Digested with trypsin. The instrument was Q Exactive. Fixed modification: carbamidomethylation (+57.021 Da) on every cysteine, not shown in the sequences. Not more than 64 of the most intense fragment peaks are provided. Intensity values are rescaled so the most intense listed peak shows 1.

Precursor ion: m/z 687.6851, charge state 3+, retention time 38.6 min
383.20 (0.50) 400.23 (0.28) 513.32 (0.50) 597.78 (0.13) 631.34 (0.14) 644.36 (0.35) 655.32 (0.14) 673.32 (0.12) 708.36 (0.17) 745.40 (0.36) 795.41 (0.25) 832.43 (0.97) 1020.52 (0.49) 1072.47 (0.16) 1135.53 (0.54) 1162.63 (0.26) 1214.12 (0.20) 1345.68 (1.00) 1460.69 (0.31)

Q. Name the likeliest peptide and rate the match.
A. GIYPAVDPLDSTSTMLQPR
Match confidence: 99%

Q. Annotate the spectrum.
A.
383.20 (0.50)[y3-NH3+] 400.23 (0.28)[y3+] 513.32 (0.50)[y4+] 597.78 (0.13)[n/a] 631.34 (0.14)[n/a] 644.36 (0.35)[y5+] 655.32 (0.14)[n/a] 673.32 (0.12)[n/a] 708.36 (0.17)[n/a] 745.40 (0.36)[y6+] 795.41 (0.25)[b8-H2O+] 832.43 (0.97)[y7+] 1020.52 (0.49)[y9+] 1072.47 (0.16)[n/a] 1135.53 (0.54)[y10+] 1162.63 (0.26)[n/a] 1214.12 (0.20)[n/a] 1345.68 (1.00)[y12+] 1460.69 (0.31)[y13+]

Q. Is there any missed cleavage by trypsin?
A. It has none.

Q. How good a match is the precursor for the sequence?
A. Theoretical m/z = 687.6822, thus error = +4.2 ppm.

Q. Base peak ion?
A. For m/z 1345.68, the assignment is y12+: the last 12 residues (PLDSTSTMLQPR), charge 1+.